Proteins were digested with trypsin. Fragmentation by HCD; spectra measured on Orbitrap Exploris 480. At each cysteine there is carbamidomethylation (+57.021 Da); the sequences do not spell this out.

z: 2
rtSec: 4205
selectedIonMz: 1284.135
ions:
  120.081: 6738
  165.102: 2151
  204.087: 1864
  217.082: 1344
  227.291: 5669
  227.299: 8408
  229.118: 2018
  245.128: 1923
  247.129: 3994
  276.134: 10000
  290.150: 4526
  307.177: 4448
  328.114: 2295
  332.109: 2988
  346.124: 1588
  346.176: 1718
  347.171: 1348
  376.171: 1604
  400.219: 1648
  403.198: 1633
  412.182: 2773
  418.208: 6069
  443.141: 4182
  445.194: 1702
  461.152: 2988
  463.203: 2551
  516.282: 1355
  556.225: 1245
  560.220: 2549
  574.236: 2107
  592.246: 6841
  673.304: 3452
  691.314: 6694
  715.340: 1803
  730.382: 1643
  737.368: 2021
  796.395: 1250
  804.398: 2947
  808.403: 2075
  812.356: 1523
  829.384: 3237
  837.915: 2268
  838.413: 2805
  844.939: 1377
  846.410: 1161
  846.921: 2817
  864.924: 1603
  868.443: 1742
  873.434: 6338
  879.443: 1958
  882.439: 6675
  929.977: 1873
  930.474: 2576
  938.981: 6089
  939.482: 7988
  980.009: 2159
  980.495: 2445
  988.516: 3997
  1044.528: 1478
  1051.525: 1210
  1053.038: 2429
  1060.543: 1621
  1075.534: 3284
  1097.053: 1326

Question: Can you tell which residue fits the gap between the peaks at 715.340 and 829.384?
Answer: The gap amounts to 114.044; the matching residue is asparagine (N) at residue mass 114.043.

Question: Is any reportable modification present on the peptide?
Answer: No, nothing to report.

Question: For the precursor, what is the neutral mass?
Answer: The expression (m/z − 1.00728) × 2 evaluates to 2566.255 Da.

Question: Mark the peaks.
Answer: y2 +DL (247.129), y3 +E (376.171), y4 +S (463.203), y5 +E (592.246), y6 +V (691.314), y7 +L (804.398), y20++ (1075.534), b3 +AAF (290.150), b4 +Q (418.208), b7 +PEA (715.340), b8 +N (829.384), b15++ (796.395), b16++ +T (846.921), b17++ +A (882.439), b18++ +L (938.981), b19++ +V (988.516), b20++ +E (1053.038), y2-H2O (229.118), y4-H2O (445.194), y5-H2O (574.236), y6-H2O (673.304), b8-NH3 (812.356), b16-H2O++ (837.915), b16-NH3++ (838.413), b17-H2O++ (873.434), b18-H2O++ (929.977), b18-NH3++ (930.474), b19-NH3++ (980.009), b20-NH3++ (1044.528), ES internal (217.082), FQ internal (276.134), ESE-H2O internal (328.114), SED internal (332.109), ESE internal (346.124), AFQ internal (347.171), LNTA internal (400.219), PEAN internal (412.182), ESED internal (461.152), imm. F (120.081), b18++ isotope (939.482)

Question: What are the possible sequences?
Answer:
1. AAFQPEANPSHLTLNTALVESEDL (confidence 99%)

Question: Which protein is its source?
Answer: Palladin (PALLD, Q8WX93), residues 1360 to 1383.

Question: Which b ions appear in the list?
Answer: b3, b4, b7, b8, b15, b16, b17, b18, b19 and b20.

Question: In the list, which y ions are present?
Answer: y2, y3, y4, y5, y6, y7 and y20.

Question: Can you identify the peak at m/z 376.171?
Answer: The peak at m/z 376.171 is assigned to y3, which represents the last 3 residues (EDL), charge 1+.